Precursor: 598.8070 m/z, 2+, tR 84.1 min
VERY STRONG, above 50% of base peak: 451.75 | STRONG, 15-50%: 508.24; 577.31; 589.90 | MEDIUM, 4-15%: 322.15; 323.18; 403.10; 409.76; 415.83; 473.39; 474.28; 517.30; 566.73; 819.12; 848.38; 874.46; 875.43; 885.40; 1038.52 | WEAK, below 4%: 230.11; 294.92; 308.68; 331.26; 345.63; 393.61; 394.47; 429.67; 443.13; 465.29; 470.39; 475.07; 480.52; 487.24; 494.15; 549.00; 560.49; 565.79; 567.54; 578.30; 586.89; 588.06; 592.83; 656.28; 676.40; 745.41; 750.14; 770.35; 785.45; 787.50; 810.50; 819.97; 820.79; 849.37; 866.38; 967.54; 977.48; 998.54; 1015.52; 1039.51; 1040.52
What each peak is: y7 (866.38), b5^2 (394.47), b6^2 (451.75), b7^2 (508.24), y7-H2O (848.38), b6-NH3 (885.40), a6 (874.46), prec-H2O^2 (589.90)
Suggested sequence: [+229.1629]-TREGNDLY
Estimated confidence: 0.98
Other candidates: none
PTMs: a TMT 6/10/11-plex tag on the N-terminus | Error: -3.5 ppm | Matched intensity: 47% | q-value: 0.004 | Precursor neutral mass: 1195.599 Da | Stretches of unproven order: R2-N5

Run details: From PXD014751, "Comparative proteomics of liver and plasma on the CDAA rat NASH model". Species of origin: Rattus norvegicus. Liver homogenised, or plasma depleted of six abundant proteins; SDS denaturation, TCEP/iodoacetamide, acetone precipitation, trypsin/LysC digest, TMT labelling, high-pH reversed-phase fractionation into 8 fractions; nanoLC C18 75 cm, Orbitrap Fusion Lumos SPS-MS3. Enzymatic digestion was performed using trypsin. Mass spectrometer Orbitrap Fusion Lumos, fragmentation CID. Fragments were measured at unit resolution, so match them within 0.5 m/z.